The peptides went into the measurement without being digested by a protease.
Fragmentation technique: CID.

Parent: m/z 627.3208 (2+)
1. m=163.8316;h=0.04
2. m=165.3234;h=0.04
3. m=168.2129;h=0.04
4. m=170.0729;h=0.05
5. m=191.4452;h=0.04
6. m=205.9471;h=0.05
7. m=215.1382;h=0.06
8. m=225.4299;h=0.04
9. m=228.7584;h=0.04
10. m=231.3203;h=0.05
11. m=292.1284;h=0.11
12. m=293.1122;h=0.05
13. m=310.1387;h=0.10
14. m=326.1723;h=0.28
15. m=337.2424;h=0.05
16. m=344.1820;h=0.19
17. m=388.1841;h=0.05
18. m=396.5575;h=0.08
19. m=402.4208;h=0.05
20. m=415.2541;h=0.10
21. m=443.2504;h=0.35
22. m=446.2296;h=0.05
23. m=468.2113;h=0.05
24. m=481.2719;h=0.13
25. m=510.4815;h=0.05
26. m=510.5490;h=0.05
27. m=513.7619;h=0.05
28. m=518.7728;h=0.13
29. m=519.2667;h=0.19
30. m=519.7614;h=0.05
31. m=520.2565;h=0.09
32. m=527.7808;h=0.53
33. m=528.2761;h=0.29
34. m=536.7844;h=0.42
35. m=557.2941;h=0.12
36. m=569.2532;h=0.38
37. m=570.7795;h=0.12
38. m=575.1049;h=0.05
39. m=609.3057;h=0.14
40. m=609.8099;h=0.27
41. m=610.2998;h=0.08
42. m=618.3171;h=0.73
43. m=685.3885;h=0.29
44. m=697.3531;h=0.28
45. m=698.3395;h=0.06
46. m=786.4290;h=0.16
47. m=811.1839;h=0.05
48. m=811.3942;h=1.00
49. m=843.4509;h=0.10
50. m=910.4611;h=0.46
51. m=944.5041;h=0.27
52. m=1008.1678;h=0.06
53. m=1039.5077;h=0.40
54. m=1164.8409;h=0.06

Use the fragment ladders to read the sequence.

The precursor has m/z 627.3208 and charge 2+, which gives a neutral mass of 1252.627 Da.

y-ion ladder, read starting at the C-terminus, from H2O plus a proton (19.018):
y2 310.1387: +291.1209 = a gap that fits Q + Y (order open)
y4 468.2113: +158.0726 = a gap that fits A + S, or G + T (order open)
y5 569.2532: +101.0419 = T
y6 697.3531: +128.0999 = K
y7 811.3942: +114.0411 = N
y8 910.4611: +99.0669 = V
y9 1039.5077: +129.0466 = E
MH+ exceeds the last y ion by 214.13, corresponding to a gap that fits L/I + T (order open)

Start at 1.007 (a proton) and follow the b series from the N-terminus:
b2 215.1382: +214.1309 = a gap that fits L/I + T (order open)
b3 344.1820: +129.0438 = E
b4 443.2504: +99.0684 = V
b5 557.2941: +114.0437 = N
b6 685.3885: +128.0944 = K
b7 786.4290: +101.0405 = T
b8 843.4509: +57.0219 = G
b9 944.5041: +101.0532 = T
What is left from the last b ion to MH+ less water: 291.12 = a gap that fits Q + Y (order open)

That gives <214.1309>EVNKTGT<291.1209>; these steps do not settle the rest.

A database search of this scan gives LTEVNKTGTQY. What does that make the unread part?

214.1309 Da is LT, whose residues add up to 214.132.
291.1209 Da is QY, whose residues add up to 291.122.
Calculated mass 1252.630 Da; observed 1252.627 Da.

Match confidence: 0.99
Assigned peaks: 811.3942 [y7], 618.3171 [precursor-H2O²⁺], 527.7808 [b10-H2O²⁺], 910.4611 [y8], 536.7844 [b10²⁺], 1039.5077 [y9], 569.2532 [y5], 443.2504 [b4], 685.3885 [b6], 528.2761 [b10-NH3²⁺], 697.3531 [y6], 326.1723 [b3-H2O], 944.5041 [b9], 344.1820 [b3], 786.4290 [b7], 570.7795 [y10²⁺], 557.2941 [b5], 292.1284 [y2-H2O], 310.1387 [y2], 415.2541 [a4], 843.4509 [b8], 520.2565 [y9²⁺], 215.1382 [b2], 468.2113 [y4], 293.1122 [y2-NH3], 388.1841 [TGTQ internal]